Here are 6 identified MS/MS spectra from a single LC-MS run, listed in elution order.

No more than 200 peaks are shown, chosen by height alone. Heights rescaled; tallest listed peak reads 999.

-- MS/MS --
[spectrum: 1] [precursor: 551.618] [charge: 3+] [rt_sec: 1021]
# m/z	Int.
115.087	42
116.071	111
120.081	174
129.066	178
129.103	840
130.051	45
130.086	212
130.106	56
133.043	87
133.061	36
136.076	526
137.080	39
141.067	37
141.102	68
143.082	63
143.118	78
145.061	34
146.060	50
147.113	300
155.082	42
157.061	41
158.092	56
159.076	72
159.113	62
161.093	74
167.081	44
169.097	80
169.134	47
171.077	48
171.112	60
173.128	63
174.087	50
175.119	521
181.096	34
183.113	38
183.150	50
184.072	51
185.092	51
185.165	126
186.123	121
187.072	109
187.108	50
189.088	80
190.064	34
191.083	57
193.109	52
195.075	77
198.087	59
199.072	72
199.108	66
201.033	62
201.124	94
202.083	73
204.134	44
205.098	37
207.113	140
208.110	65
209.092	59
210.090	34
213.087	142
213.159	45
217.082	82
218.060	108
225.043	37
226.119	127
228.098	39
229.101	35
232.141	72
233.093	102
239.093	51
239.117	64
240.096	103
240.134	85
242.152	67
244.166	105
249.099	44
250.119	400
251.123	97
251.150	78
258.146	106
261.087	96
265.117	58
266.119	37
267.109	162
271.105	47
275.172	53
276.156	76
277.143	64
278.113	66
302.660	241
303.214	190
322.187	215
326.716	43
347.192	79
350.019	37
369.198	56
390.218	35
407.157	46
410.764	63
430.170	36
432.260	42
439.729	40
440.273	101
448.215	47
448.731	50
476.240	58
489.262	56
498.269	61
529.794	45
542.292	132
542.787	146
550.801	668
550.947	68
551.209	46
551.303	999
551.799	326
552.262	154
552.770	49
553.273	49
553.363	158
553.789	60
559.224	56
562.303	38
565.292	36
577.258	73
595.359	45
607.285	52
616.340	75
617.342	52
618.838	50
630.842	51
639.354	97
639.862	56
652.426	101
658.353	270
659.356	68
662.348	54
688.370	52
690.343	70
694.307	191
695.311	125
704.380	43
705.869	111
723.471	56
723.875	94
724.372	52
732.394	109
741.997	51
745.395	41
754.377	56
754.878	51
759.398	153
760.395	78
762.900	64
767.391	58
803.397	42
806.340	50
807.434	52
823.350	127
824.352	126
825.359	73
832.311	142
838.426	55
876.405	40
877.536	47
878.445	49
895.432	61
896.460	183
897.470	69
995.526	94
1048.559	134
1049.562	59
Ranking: {"GANSSLQVHTPEEKR": 0.99}
Mods: none; Bond coverage: 12 of 14; Observed mass: 1651.832 Da; Order taken from the database: G1-A2, P11-E12
Marked peaks: y1 at 175.119 | y5 at 658.353 | y2 at 303.214 | y7 at 896.460 | b2 at 129.066 | y6 at 759.398 | y12^2+ at 705.869 | y8 at 995.526 | y6 iso1 at 760.395 | y7 iso1 at 897.470 | y5 iso1 at 659.356 | y13^2+ at 762.900 | y8^2+ at 498.269 | y9-NH3^2+ at 553.789 | y8-H2O^2+ at 489.262 | y13-NH3^2+ at 754.377 | y1-NH3 at 158.092 | y11^2+ at 662.348 | y13-NH3^2+ iso1 at 754.878 | y7^2+ at 448.731 | y10^2+ at 618.838 | y7-H2O at 878.445 | y3 at 432.260 | y7-H2O^2+ at 439.729 | y9^2+ at 562.303

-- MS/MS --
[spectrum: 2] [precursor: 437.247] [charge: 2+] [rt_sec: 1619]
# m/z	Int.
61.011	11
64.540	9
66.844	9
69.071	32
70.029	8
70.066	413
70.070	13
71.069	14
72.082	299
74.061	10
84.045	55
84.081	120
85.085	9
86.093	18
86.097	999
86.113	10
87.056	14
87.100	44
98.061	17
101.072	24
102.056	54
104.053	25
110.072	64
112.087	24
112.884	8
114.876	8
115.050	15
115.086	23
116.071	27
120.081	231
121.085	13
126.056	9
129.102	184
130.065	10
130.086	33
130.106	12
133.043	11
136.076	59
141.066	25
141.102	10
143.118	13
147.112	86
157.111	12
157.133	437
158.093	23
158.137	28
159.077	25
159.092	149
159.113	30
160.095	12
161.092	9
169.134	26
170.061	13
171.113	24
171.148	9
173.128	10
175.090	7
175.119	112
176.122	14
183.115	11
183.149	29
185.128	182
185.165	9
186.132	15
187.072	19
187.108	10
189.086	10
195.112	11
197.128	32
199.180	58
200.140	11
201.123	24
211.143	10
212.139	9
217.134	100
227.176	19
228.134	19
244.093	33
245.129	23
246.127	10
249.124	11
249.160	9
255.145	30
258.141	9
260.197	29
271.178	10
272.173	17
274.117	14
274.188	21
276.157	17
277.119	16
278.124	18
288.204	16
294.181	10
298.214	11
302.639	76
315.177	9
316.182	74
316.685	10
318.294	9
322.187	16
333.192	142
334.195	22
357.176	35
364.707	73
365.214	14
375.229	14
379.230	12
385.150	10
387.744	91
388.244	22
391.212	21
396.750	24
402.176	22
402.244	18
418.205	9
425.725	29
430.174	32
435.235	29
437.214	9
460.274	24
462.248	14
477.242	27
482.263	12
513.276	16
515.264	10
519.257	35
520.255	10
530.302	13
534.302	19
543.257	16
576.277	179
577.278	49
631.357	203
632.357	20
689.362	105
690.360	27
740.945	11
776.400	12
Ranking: {"ALIGGEWK": 0.99}
Mods: none; Bond coverage: 5 of 7; Observed mass: 872.479 Da; Order taken from the database: A1-L2, G5-E6
Marked peaks: immonium L/I at 86.097 | a2 at 157.133 | y1-H2O at 129.102 | b2 at 185.128 | y5 at 576.277 | immonium W at 159.092 | y2 at 333.192 | immonium K-NH3 at 84.081 | y6 at 689.362 | y1 at 147.112 | immonium E-H2O at 84.045 | immonium E at 102.056 | y5 iso1 at 577.278 | immonium L/I iso1 at 87.100 | int(IGGE) at 357.176 | y4 at 519.257 | y1-NH3 at 130.086 | int(GGE) at 244.093 | int(GGEW) at 430.174 | a2 iso1 at 158.137 | y6 iso1 at 690.360 | y2 iso1 at 334.195 | int(IGG) at 228.134 | b2 iso1 at 186.132 | y1-H2O iso1 at 130.106 | immonium W iso1 at 160.095 | b3 at 298.214 | immonium K-NH3 iso1 at 85.085

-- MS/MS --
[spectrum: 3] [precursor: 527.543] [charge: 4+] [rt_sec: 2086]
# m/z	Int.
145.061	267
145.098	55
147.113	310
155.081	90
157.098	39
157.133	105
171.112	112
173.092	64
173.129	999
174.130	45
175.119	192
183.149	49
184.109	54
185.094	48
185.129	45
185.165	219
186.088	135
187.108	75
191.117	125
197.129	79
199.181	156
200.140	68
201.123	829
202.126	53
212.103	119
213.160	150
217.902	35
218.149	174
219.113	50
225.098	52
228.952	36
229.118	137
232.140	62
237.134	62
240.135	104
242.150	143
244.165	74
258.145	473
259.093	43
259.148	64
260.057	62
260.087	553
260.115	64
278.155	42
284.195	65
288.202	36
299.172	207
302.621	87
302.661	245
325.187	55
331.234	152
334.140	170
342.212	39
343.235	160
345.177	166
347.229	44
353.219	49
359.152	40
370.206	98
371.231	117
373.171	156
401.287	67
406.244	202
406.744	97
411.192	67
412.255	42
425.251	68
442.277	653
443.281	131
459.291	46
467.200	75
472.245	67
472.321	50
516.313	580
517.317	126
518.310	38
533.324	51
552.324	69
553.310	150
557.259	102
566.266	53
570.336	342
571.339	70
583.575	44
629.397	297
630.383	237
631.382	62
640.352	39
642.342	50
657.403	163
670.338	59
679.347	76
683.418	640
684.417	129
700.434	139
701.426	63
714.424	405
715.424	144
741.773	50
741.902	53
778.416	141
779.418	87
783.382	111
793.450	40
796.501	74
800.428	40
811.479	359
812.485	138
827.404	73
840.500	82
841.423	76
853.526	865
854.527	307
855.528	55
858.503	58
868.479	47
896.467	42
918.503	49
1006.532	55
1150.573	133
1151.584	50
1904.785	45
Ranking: {"SGDIVLVHSAGGGVGTAIGQLAK": 0.99}
Mods: none; Bond coverage: 12 of 22; Observed mass: 2106.143 Da; Order taken from the database: S1-G2, V5-G13, G15-T16
Marked peaks: y2-NH3 at 201.123 | y5 at 516.313 | b3 at 260.087 | int(VGT) at 258.145 | y1 at 147.113 | y6 at 629.397 | b2 at 145.061 | int(IGQ) at 299.172 | y2 at 218.149 | a4 at 345.177 | b4 at 373.171 | y3 at 331.234 | int(AIG) at 242.150 | y7 at 700.434 | int(AGG) at 186.088 | b13 at 1150.573 | y5 iso1 at 517.317 | int(VGT-H2O) at 240.135 | int(AIGQ) at 370.206 | y9-H2O at 840.500 | y2-H2O at 200.140 | int(VGT) iso1 at 259.148 | y9 at 858.503 | y2-NH3 iso1 at 202.126 | b13 iso1 at 1151.584 | y4 at 459.291 | int(IGQL) at 412.255

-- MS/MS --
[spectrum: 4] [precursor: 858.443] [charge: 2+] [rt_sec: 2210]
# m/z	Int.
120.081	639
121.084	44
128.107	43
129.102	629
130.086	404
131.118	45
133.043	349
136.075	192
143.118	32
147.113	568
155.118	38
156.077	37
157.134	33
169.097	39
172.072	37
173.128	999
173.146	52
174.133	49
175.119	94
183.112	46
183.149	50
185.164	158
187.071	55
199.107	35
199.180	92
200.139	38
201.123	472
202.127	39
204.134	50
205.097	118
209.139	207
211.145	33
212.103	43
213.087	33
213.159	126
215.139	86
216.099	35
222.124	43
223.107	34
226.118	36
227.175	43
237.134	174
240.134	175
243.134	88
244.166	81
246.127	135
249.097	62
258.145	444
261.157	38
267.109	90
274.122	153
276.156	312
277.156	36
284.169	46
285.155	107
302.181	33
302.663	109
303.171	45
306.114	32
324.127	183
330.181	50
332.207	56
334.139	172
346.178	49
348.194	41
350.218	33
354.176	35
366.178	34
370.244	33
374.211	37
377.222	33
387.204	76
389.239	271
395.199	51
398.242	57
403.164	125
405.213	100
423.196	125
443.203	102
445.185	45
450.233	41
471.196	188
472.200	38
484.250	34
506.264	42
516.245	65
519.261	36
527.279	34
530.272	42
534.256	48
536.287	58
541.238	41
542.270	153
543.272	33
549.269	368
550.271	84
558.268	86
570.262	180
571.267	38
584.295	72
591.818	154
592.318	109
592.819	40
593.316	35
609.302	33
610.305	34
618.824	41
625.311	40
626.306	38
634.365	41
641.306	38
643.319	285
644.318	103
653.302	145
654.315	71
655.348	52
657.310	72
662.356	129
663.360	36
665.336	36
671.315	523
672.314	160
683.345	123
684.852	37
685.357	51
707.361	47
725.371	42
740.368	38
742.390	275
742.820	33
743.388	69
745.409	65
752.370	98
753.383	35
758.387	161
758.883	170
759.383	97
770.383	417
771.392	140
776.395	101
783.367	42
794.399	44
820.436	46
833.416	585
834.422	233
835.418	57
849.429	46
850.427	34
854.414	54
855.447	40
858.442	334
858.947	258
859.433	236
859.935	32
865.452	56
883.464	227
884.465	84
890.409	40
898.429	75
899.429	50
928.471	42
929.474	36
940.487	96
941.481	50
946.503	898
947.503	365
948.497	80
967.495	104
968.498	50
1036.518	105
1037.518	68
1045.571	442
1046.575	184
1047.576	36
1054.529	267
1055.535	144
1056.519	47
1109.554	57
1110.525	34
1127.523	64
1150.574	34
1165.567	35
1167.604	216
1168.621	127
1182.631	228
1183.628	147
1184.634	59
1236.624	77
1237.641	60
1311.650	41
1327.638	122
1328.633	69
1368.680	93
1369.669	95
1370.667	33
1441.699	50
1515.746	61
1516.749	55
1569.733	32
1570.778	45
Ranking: {"SIFGEHVLGNLC(+57.02)LEK": 0.99}
Mods: carbamidomethylation on C12; Bond coverage: 13 of 14; Observed mass: 1714.871 Da; Order taken from the database: S1-I2
Marked peaks: a2 at 173.128 | y8 at 946.503 | immonium F at 120.081 | y1-H2O at 129.102 | y7 at 833.416 | y1 at 147.113 | b6 at 671.315 | b2 at 201.123 | y2-H2O at 258.145 | y9 at 1045.571 | b7 at 770.383 | y1-NH3 at 130.086 | y4 at 549.269 | y8 iso1 at 947.503 | immonium C(cam) at 133.043 | precursor^2+ at 858.442 | y2 at 276.156 | a6 at 643.319 | a7 at 742.390 | y3 at 389.239 | b10 at 1054.529 | precursor^2+ iso1 at 858.947 | y7 iso1 at 834.422 | y10 at 1182.631 | b8 at 883.464 | b11 at 1167.604 | int(HV-CO) at 209.139 | int(FGEH) at 471.196 | y9 iso1 at 1046.575 | int(GEH) at 324.127 | int(HV) at 237.134 | int(FGE) at 334.139 | y13^2+ iso1 at 758.883 | y13^2+ at 758.387 | b6 iso1 at 672.314 | int(VL-CO) at 185.164 | y10^2+ at 591.818 | int(LC(+57.02)) at 274.122 | y10 iso1 at 1183.628 | b6-H2O at 653.302 | b10 iso1 at 1055.535 | b7 iso1 at 771.392 | int(LC(+57.02)-CO) at 246.127 | y5 at 662.356 | int(VL) at 213.159 | int(GEHV) at 423.196 | int(C(+57.02)LE) at 403.164 | b12 at 1327.638 | int(FG) at 205.097 | y10^2+ iso1 at 592.318 | int(LGN) at 285.155 | b10-H2O at 1036.518 | a6 iso1 at 644.318 | y6 at 776.395 | b4 at 405.213 | b7-H2O at 752.370 | y13^2+ iso2 at 759.383 | b9 at 940.487 | y12 at 1368.680 | int(EH) at 267.109 | int(LE) at 243.134 | int(LE-CO) at 215.139 | y4 iso1 at 550.271 | b8 iso1 at 884.465 | b4-H2O at 387.204 | b12 iso1 at 1328.633 | a7 iso1 at 743.388 | b10-H2O iso1 at 1037.518 | b5-H2O at 516.245 | int(EH-H2O) at 249.097 | y13 at 1515.746 | y10 iso2 at 1184.634 | int(LGNL) at 398.242 | y7 iso2 at 835.418 | b8-H2O at 865.452 | y13 iso1 at 1516.749 | int(GE) at 187.071 | y12^2+ iso1 at 685.357 | b3-H2O at 330.181 | a2 iso1 at 174.133 | b5 at 534.256 | precursor-H2O^2+ at 849.429 | b2-H2O at 183.112 | int(GNLC(+57.02)) at 445.185 | immonium F iso1 at 121.084 | a5 at 506.264 | b3 at 348.194 | y10^2+ iso2 at 592.819 | b2 iso1 at 202.127 | int(IF) at 261.157 | int(FGEH) iso1 at 472.200 | int(GN) at 172.072 | y12^2+ at 684.852 | y5 iso1 at 663.360 | y2 iso1 at 277.156 | y9 iso2 at 1047.576 | b10-NH3^2+ at 519.261 | y10^2+ iso3 at 593.316 | int(EHV) at 366.178 | int(HVL) at 350.218

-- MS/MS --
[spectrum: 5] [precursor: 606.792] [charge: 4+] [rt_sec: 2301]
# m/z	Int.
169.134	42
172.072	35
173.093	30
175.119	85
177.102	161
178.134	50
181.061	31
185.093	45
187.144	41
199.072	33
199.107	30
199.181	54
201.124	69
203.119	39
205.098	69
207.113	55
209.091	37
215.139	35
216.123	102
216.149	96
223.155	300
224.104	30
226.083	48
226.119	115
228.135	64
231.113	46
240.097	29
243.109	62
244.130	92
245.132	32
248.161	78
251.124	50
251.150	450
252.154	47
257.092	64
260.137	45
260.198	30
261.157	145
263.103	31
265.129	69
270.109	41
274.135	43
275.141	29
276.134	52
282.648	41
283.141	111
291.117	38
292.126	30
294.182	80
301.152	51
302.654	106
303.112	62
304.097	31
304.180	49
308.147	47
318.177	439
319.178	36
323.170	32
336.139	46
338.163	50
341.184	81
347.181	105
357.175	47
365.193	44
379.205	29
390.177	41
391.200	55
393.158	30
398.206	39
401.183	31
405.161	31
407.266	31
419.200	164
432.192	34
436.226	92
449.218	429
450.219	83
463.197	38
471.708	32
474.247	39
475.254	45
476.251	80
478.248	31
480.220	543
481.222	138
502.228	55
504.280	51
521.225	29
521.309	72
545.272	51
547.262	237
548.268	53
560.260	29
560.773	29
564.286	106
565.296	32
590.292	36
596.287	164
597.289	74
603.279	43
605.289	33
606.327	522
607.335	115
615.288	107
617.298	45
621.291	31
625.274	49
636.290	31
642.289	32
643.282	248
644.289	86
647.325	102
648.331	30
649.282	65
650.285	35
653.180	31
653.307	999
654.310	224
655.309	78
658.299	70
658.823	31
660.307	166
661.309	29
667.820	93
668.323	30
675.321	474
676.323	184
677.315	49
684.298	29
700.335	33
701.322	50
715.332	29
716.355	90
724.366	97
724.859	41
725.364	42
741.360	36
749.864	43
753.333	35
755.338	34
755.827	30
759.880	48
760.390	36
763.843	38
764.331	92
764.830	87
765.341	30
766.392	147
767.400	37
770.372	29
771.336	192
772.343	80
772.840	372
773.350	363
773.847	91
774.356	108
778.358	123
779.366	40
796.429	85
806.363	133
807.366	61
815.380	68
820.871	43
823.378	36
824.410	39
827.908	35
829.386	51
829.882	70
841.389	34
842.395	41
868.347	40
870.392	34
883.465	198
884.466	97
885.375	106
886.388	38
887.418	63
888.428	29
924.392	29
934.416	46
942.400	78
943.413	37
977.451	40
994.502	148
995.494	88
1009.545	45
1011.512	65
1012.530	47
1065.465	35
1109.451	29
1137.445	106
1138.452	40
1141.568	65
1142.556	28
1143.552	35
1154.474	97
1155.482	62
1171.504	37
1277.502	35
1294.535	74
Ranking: {"HLNDYQNGPDKFDLLGFMGNK at M+1": 0.90}
Mods: none; Bond coverage: 18 of 20; Observed mass: 2423.139 Da (M+1 peak); Order taken from the database: P9-D10, N20-K21
Marked peaks: y6 at 653.307 | b4 at 480.220 | b2 at 251.150 | y3 at 318.177 | y4 at 449.218 | b13^2+ at 772.840 | a2 at 223.155 | b5 at 643.282 | y6 iso1 at 654.310 | b6 at 771.336 | y5 at 596.287 | int(GF-CO) at 177.102 | y9 at 994.502 | y7 at 766.392 | y2 at 261.157 | b4 iso1 at 481.222 | a5 at 615.288 | b7 at 885.375 | b3-H2O at 347.181 | b10 at 1154.474 | b13-NH3^2+ at 764.331 | y2-NH3 at 244.130 | b13-NH3^2+ iso1 at 764.830 | b5 iso1 at 644.289 | y4 iso1 at 450.219 | int(PDK) at 341.184 | b6 iso1 at 772.343 | b8 at 942.400 | y6 iso2 at 655.309 | y5 iso1 at 597.289 | b14^2+ iso1 at 829.882 | int(GF) at 205.098 | y10 at 1141.568 | int(LN) at 228.135 | int(MGN) at 303.112 | int(QN) at 243.109 | b10 iso1 at 1155.482 | int(DKF) at 391.200 | b14^2+ at 829.386 | y3-NH3 at 301.152 | int(KFDL) at 504.280 | b5-H2O at 625.274 | b2 iso1 at 252.154 | int(GFM) at 336.139 | b3 at 365.193 | int(PDKFD) at 603.279 | b14-NH3^2+ at 820.871 | int(GPD) at 270.109 | int(GPDK) at 398.206 | b13-H2O^2+ at 763.843 | b4-NH3 at 463.197 | y7 iso1 at 767.400 | y3 iso1 at 319.178 | int(NG) at 172.072 | b6-H2O at 753.333 | y20^2+ at 1143.552 | y4-NH3 at 432.192 | y2-NH3 iso1 at 245.132 | b8^2+ at 471.708 | int(FD) at 263.103 | int(GFMG) at 393.158 | b12^2+ at 715.332 | b8-H2O at 924.392

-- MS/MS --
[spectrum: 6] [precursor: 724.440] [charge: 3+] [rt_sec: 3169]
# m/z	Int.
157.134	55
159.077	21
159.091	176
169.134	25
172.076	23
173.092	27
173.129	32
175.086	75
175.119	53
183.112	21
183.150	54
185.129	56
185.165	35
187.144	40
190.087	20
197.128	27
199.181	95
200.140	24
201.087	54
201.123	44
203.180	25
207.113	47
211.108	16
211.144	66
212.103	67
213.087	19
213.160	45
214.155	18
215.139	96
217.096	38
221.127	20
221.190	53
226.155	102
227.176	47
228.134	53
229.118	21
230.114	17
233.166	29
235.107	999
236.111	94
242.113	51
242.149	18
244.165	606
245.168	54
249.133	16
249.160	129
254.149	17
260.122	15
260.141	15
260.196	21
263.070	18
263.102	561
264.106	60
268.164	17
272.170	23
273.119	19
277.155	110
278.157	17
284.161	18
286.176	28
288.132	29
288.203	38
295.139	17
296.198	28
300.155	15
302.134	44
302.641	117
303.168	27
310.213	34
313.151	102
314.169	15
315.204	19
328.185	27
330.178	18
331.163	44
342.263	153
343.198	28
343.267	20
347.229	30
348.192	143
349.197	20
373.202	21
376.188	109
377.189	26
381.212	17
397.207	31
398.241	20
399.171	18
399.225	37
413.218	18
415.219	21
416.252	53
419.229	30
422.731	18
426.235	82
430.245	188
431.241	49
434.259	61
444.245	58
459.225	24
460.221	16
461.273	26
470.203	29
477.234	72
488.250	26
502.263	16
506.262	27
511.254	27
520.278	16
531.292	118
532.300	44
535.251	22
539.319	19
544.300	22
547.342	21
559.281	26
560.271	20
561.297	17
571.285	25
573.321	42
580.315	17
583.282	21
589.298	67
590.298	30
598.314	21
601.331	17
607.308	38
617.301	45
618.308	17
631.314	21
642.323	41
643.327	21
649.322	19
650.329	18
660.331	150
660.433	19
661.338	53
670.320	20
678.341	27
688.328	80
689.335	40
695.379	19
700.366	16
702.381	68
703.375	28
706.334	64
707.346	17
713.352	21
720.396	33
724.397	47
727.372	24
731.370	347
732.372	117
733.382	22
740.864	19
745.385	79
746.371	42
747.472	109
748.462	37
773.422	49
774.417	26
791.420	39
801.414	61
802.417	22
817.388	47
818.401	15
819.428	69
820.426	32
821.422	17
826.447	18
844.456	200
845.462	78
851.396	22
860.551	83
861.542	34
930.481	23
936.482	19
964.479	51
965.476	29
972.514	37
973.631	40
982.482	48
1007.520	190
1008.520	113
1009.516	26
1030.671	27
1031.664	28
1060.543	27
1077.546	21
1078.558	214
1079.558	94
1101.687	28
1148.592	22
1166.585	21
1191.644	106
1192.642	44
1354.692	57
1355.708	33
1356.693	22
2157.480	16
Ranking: {"LLPIVSGSGFVQLISLISSLK": 0.90}
Mods: none; Bond coverage: 9 of 20; Observed mass: 2170.298 Da; Order taken from the database: P3-V11, I14-S15, L20-K21
Marked peaks: a2 at 199.181 | y8 at 860.551 | y4 at 434.259 | y4-H2O at 416.252 | b2 at 227.176 | y9 at 973.631 | y3 at 347.229 | y10 at 1101.687 | y2 at 260.196 | y5 at 547.342 | y6 at 660.433
Probably co-isolated: DFITGTALYLAYLAETWPK [z=3] - y2 at 244.165 | b2 at 263.102 | b3 at 376.188 | y3 at 430.245 | b4 at 477.234 | y4 at 531.292 | y5 at 660.331 | y6 at 731.370 | b8 at 819.428 | y7 at 844.456 | y8 at 1007.520 | y9 at 1078.558 | y10 at 1191.644

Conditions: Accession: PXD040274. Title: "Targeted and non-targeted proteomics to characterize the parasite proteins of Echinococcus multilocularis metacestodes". In terms of species, the sample is from Echinococcus multilocularis. Experimental condition: material: metacestode vesicle tissue; method: nanoLC C18, Q Exactive, data-dependent label-free. Proteolysis: trypsin. MS2 fragmentation method: HCD.